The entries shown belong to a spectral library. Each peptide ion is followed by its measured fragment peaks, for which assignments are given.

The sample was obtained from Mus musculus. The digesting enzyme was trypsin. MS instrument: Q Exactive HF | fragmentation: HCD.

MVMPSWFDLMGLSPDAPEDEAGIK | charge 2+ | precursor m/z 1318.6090
1) 110.071 [7]
2) 120.081 [10] = imm(F)
3) 129.102 [10] = y1-18
4) 130.086 [9] = y1-17
5) 134.993 [7]
6) 138.056 [13]
7) 146.513 [8]
8) 147.113 [21] = y1
9) 157.134 [10]
10) 159.092 [9] = imm(W)
11) 201.124 [7] = internal LS
12) 203.122 [11] = a2
13) 204.087 [15]
14) 216.273 [16]
15) 216.299 [100]
16) 227.103 [7] = internal PE
17) 231.116 [21] = b2
18) 301.322 [35]
19) 303.203 [11]
20) 353.161 [8]
21) 362.154 [7] = b3
22) 371.176 [9]
23) 388.255 [8] = y4
24) 517.301 [11] = y5
25) 560.306 [11]
26) 587.264 [7]
27) 615.260 [7]
28) 632.338 [11]
29) 633.263 [25] = internal PSWFD
30) 643.309 [7]
31) 678.349 [6]
32) 718.357 [8]
33) 746.349 [14] = internal PSWFDL
34) 748.353 [7]
35) 765.329 [8]
36) 771.903 [9]
37) 772.390 [6]
38) 787.437 [10]
39) 858.418 [37] = y8
40) 877.390 [10]
41) 929.462 [30] = y9
42) 932.466 [6]
43) 933.538 [11]
44) 976.481 [8]
45) 995.452 [8]
46) 1044.508 [11]
47) 1047.496 [8]
48) 1052.051 [10]
49) 1052.548 [33]
50) 1082.452 [8]
51) 1107.499 [9] = b9
52) 1138.043 [7] = y21(2+)
53) 1141.536 [69] = y11
54) 1143.552 [8]
55) 1157.548 [7]
56) 1210.109 [6]
57) 1228.569 [40] = y12
58) 1309.665 [12]
59) 1312.659 [11]
60) 1341.651 [14] = y13
61) 1398.673 [38] = y14
62) 1460.710 [7]
63) 1529.725 [15] = y15
64) 1530.709 [9]
Reliability: 0.99

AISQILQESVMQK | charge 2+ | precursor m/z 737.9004
1) 101.071 [10] = imm(Q)
2) 102.055 [7] = imm(E)
3) 104.053 [7] = imm(M)
4) 110.072 [100]
5) 120.081 [16]
6) 129.102 [22] = y1-18
7) 130.086 [16] = y1-17
8) 136.076 [15]
9) 147.113 [33] = y1
10) 157.133 [72] = a2
11) 185.128 [51] = b2
12) 185.165 [8]
13) 199.180 [11]
14) 203.103 [13]
15) 216.098 [63] = internal SQ
16) 216.309 [52]
17) 225.098 [13]
18) 237.134 [7]
19) 242.150 [12] = internal QI
20) 244.165 [16] = a3
21) 257.161 [7] = y2-18
22) 258.145 [15] = y2-17
23) 260.106 [8] = internal MQ
24) 272.160 [8] = b3
25) 275.171 [13] = y2
26) 301.322 [16]
27) 329.182 [27] = internal ISQ
28) 382.209 [15] = b4-18
29) 400.218 [23] = b4
30) 406.212 [31] = y3
31) 505.279 [9] = y4
32) 513.307 [12] = b5
33) 592.312 [23] = y5
34) 605.802 [7]
35) 620.807 [7]
36) 622.778 [14]
37) 631.784 [24]
38) 645.802 [7]
39) 656.328 [7]
40) 672.322 [12]
41) 674.334 [10]
42) 679.327 [10]
43) 681.317 [14]
44) 688.331 [23]
45) 703.345 [8] = y6-18
46) 714.862 [11]
47) 715.354 [8]
48) 721.352 [27] = y6
49) 723.864 [19]
50) 728.855 [31]
51) 831.406 [7] = y7-18
52) 832.388 [18] = y7-17
53) 849.410 [31] = y7
54) 962.496 [63] = y8
55) 1014.442 [9]
56) 1038.472 [7]
57) 1075.582 [31] = y9
58) 1080.524 [7]
59) 1125.500 [9]
60) 1238.585 [9]
61) 1250.620 [11]
62) 1290.672 [17] = y11
63) 1309.672 [12]
64) 1337.661 [23]
Reliability: 0.99